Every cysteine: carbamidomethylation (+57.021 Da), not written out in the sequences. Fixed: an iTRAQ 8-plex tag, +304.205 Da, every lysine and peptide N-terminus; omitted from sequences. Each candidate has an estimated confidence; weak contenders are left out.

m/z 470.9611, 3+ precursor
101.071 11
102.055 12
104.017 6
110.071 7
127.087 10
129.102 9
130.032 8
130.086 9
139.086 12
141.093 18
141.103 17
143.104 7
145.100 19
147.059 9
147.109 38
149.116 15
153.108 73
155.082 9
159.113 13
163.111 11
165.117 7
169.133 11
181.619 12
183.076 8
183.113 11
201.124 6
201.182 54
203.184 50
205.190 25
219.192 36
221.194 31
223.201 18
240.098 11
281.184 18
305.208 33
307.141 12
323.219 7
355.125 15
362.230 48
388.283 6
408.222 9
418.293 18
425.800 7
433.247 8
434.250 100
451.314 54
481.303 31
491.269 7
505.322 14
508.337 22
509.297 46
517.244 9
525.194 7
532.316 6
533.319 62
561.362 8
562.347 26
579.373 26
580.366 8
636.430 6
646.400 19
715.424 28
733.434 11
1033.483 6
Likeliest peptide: EVLSVQK
Reliability: almost certain
Runners-up: nothing close
Mods: only the fixed ones | Calculated monoisotopic mass: 1409.8703 Da | Precursor error: -6.3 ppm | Bond coverage: 6 of 6 | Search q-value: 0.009 | Residues the ladder does not order: none
Ions assigned: 101.071 imm Q, 102.055 imm E, 305.208 intact tag, 434.250 b1, 451.314 y1, 505.322 a2, 533.319 b2, 561.362 y2-H2O, 562.347 y2-NH3, 579.373 y2, 646.400 b3, 715.424 b4-H2O, 733.434 b4

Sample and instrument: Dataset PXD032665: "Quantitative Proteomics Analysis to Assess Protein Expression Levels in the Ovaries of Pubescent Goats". Sample: Capra hircus. The sample: strain: Anhui white goat; material: ovary; itraq mix: prepubertal and pubertal ovaries. The proteins had been digested by trypsin. Instrument | Q Exactive HF.